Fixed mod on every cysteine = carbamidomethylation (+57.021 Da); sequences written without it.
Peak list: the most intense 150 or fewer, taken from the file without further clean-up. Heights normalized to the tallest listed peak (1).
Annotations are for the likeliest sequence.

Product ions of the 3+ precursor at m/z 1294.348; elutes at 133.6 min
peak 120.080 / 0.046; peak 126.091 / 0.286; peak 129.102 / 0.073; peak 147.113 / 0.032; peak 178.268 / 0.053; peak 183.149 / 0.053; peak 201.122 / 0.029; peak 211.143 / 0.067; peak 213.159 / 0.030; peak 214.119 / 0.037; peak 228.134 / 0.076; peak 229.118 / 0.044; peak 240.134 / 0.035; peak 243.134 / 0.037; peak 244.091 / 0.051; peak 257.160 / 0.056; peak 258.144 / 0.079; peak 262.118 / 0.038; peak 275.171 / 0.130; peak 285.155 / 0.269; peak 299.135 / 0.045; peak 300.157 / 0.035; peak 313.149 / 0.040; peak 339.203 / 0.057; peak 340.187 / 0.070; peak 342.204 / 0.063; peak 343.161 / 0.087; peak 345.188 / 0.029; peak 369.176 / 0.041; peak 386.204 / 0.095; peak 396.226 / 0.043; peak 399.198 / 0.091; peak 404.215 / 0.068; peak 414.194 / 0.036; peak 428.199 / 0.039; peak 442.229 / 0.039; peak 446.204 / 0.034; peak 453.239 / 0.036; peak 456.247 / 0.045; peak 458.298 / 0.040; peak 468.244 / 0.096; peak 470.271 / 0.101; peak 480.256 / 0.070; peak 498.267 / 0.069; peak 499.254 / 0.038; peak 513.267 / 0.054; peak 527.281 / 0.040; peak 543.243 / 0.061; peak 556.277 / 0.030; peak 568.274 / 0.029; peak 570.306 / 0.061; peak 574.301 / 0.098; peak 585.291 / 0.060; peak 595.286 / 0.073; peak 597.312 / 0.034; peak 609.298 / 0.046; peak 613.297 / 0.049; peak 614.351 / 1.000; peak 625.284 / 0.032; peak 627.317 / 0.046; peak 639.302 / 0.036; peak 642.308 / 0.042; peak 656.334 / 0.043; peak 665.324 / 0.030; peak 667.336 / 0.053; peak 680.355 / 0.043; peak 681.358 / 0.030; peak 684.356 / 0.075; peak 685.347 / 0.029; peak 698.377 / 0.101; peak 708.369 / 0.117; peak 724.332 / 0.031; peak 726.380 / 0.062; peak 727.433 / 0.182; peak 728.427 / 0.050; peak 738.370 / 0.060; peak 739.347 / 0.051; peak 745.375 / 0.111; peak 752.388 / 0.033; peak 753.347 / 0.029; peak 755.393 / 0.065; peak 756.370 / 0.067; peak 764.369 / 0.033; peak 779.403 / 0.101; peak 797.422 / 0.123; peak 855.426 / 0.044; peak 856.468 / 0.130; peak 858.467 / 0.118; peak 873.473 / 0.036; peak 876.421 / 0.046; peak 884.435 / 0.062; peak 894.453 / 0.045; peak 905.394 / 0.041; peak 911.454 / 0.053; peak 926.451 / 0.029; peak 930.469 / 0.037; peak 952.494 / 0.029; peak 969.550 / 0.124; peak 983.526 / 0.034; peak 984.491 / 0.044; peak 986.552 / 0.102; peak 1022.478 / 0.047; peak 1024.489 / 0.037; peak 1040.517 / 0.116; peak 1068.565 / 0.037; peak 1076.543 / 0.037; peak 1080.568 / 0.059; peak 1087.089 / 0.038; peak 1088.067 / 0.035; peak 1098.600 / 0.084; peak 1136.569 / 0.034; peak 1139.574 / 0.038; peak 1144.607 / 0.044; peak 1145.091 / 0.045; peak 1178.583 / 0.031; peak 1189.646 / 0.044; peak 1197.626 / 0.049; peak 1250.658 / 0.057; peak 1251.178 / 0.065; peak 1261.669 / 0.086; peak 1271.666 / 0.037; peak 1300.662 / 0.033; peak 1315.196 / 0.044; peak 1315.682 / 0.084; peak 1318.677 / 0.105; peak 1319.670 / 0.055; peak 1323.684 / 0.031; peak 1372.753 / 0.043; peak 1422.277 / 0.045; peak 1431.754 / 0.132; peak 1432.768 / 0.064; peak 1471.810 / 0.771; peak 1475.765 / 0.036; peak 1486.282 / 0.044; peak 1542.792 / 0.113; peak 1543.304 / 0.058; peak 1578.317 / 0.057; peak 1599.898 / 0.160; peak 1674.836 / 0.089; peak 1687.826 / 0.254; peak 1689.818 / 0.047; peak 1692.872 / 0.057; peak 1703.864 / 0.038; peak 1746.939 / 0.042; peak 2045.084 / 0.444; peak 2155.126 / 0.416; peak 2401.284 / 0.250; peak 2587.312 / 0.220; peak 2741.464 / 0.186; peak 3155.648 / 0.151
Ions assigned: 147.11 = y_1+ +K, 275.17 = y_2+ +Q, 404.22 = y_3+ +E, 614.35 = y_5+ +PL, 727.43 = y_6+ +L, 856.47 = y_7+ +E, 969.55 = y_8+ +L, 1098.60 = y_9+ +E, 1261.67 = y_10+ +Y, 1471.81 = y_12+ +PL, 1599.90 = y_13+ +K, 1746.94 = y_14+ +F, 2045.08 = y_17+ +PNS, 1087.09 = y_18++ +Q, 1144.61 = y_19++ +D, 2401.28 = y_20+ +I, 1250.66 = y_21++ +V, 1315.20 = y_22++ +E, 1542.79 = y_26++, 3155.65 = y_27+ +A, 1578.32 = y_27++, 285.16 = b_3+ +GGK[+42.0106], 399.20 = b_5+ +GG, 498.27 = b_6+ +V, 613.30 = b_7+ +D, 726.38 = b_8+ +L, 797.42 = b_9+ +A, 911.45 = b_10+ +N, 1040.52 = b_11+ +E, 1139.57 = b_12+ +V, 129.10 = y_1-H2O+, 258.14 = y_2-NH3+, 386.20 = y_3-H2O+, 597.31 = y_5-NH3+, 2155.13 = y_18-H2O+, 480.26 = b_6-H2O+, 595.29 = b_7-H2O+, 708.37 = b_8-H2O+, 779.40 = b_9-H2O+, 1022.48 = b_11-H2O+, 257.16 = a_3+, 470.27 = a_6+, 698.38 = a_8+, 183.15 = int. PL-CO, 201.12 = int. DL-CO, 211.14 = int. PL, 213.16 = int. VL, 214.12 = int. GGV, 228.13 = int. GK[+42.0106], 229.12 = int. DL, 243.13 = int. LE, 244.09 = int. NE, 299.14 = int. PNS, 300.16 = int. DLA, 340.19 = int. ELP, 342.20 = int. EVL, 343.16 = int. NEV, 446.20 = int. PNSF, 456.25 = int. NEVL, 468.24 = int. PLEQ, 574.30 = int. PNSFK, 745.38 = int. PLYELE, 120.08 = immonium F, 126.09 = immonium K(ac)-NH3, 1543.30 = y_26++ 13C
Possible peptides:
#1 GGK[+42.0106]GGVDLANEVLEVIDQPNSFKPLYELELPLEQK (very likely)
Intensity explained: 63%
Cleavages seen: 27 of 34
Protein: Formate--tetrahydrofolate ligase (fhs, Q99TD2)
Protein's organism: Staphylococcus aureus
Stretches of unproven order: G1-K3, P19-S21, P24-L25, P31-L32

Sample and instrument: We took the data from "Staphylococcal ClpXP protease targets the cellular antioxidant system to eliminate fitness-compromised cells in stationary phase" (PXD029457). The biological material was derived from Staphylococcus aureus. Enzymatic digestion was performed using trypsin. Instrument | Orbitrap Fusion Lumos.